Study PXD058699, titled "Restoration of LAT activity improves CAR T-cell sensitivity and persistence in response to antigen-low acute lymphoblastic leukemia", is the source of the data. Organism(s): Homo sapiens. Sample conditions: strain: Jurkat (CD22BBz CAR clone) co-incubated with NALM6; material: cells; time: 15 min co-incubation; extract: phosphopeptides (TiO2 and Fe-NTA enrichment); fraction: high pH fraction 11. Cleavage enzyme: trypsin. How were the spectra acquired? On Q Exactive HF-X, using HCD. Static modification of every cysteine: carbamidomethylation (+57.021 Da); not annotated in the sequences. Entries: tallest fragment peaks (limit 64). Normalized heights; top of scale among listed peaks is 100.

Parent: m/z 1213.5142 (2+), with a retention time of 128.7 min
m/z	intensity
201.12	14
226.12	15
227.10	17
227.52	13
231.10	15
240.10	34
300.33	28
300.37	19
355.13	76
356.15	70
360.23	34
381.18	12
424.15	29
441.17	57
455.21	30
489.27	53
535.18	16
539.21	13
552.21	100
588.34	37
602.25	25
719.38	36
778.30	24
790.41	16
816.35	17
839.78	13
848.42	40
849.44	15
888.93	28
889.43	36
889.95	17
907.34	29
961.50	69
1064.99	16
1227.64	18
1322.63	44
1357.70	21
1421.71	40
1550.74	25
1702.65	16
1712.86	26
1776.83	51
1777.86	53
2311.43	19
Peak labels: 360.23 y3 +NVK, 489.27 y4 +E, 588.34 y5 +V, 719.38 y6 +M, 848.42 y7 +E, 961.50 y8 +L, 1322.63 y11 +M[Oxidation]DV, 1421.71 y12 +V, 1550.74 y13 +E, 1776.83 y15 +PE, 888.93 y15++, 240.10 b2 +[Gln->pyro-Glu]-QQ, 355.13 b3 +D, 1357.70 y12-CH4SO, 424.15 b4-H3PO4, 552.21 b5-H3PO4, 778.30 b7-H3PO4, 907.34 b8-H3PO4, 227.10 int(PE), 356.15 int(PEE), 455.21 int(PEEV), 602.25 int(PEEVM[Oxidation]), 889.43 y15++ isotope
Ranked matches:
1. [Gln->pyro-Glu]-QQDS[Phospho]QPEEVM[Oxidation]DVLEMVENVK - 0.99
Calculated monoisotopic mass: 2425.0066 Da
Explained intensity: 69%
Bond coverage: 12 of 19
Protein: Pinin (PNN, Q9H307)